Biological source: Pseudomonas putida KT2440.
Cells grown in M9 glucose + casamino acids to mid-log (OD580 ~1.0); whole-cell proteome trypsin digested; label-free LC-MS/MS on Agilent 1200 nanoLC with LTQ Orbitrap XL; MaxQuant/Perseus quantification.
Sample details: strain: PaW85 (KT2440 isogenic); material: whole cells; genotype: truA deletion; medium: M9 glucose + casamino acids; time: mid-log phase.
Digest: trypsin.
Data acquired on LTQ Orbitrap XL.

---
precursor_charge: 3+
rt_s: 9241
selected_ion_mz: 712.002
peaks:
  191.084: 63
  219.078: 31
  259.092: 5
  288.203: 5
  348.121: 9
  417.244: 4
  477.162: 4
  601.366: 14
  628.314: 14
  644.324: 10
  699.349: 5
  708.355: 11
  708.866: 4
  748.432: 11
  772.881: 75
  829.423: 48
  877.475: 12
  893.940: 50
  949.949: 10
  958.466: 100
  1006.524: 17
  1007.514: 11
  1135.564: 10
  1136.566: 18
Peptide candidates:
  SMEEIEQFRADVANGANPR | good, 90%
PTMs: none
Formula: C88H140N28O32S
Calculated mass: 2132.9909 Da
Protein: Tyrosine--tRNA ligase (tyrS, Q88QQ2)
Position in protein: 267-285
Observed mass: 2132.984 Da
Residues the ladder does not order: S1-M2, F8-V12, N14-R19
Labelled peaks: 191.084 is a2, 219.078 is b2, 259.092 is int(EE), 348.121 is b3, 477.162 is b4, 628.314 is y6, 644.324 is y12++, 699.349 is y7, 708.355 is y13++, 772.881 is y14++, 829.423 is y15++, 893.940 is y16++, 949.949 is y17-NH3++, 958.466 is y17++
Probably mixed in: ASQEEEFALELR, charge 2, m/z 711.35; its peaks: 288.203 is y2, 417.244 is y3, 601.366 is y5, 748.432 is y6, 877.475 is y7, 1135.564 is y9